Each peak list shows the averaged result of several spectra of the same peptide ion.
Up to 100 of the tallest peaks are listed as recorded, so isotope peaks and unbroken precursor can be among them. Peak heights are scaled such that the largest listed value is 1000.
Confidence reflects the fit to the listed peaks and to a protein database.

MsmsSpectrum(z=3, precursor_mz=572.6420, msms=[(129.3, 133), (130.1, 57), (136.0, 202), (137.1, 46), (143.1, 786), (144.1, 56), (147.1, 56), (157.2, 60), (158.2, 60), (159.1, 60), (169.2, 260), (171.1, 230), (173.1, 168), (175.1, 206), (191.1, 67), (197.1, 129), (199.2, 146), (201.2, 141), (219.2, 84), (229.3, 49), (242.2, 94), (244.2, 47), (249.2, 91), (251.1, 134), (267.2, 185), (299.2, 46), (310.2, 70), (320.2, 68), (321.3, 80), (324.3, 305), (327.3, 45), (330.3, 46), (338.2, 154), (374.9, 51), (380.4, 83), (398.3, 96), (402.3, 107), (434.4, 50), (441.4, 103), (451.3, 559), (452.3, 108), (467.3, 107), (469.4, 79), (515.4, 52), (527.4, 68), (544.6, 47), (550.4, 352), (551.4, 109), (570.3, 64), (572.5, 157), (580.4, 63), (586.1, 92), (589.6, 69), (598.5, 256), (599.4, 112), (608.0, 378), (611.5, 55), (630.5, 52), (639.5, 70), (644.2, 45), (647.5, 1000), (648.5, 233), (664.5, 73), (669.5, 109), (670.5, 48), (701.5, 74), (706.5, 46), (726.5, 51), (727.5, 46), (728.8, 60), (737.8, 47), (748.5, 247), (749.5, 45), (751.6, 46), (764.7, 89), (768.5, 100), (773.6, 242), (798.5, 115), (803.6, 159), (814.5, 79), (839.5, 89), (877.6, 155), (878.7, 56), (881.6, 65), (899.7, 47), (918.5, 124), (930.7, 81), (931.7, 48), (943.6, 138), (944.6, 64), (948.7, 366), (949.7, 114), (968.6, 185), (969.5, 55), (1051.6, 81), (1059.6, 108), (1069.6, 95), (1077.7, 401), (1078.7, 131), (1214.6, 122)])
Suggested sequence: GLAFLHEAETPVIYR, near certain
PTMs: none
Monoisotopic mass: 1714.9043 Da
Matched intensity: 59%
Backbone bonds with an ion: 13 of 14
Order not fixed by the main ion series: G1-L2
Peak identities:
y5 647.5
a2 143.1
y3 451.3
y9 1077.7
y10++ 608.0
y8 948.7
y4 550.4
y5++ 324.3
y6 748.5
y13++ 773.6
y5 M+1 648.5
b2 171.1
y1 175.1
imm(Y) 136.0
b9 968.6
y7 877.6
y2 338.2
y9 M+1 1078.7
y10 1214.6
y8 M+1 949.7
y4 M+1 551.4
y3 M+1 452.3
y9-H2O 1059.6
b7 768.5
b10 1069.6
b3 242.2
y13-H2O++ 764.7
b8 839.5
b10-H2O 1051.6
y11++ 664.5
b6 639.5
y1-NH3 158.2
y1-H2O 157.2
y7 M+1 878.7
b9 M+1 969.5
a6 611.5
y5-NH3 630.5
y6++ 374.9
y6 M+1 749.5

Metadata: The material is from Zea mays. Fragmented using HCD. Expect fragment mass errors of up to 0.5 m/z.